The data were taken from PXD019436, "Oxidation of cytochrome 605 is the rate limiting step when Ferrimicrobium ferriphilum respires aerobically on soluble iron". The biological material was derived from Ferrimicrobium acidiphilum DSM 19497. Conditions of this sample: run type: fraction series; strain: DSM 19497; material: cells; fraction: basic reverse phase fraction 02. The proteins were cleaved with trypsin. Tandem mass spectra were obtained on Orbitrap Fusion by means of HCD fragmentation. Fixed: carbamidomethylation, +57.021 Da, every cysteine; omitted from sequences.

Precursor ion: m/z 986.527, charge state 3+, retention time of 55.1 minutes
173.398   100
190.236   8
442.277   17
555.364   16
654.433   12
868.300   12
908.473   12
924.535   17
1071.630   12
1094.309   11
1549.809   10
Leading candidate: LTGLTIEQM(ox)DIVELNEAFAAQVLPVAR (prob. 0.60)
Observed mass: 2956.559 Da
Peak identities:
- y4, 442.277
- y5, 555.364
- y10, 1071.630
- y6, 654.433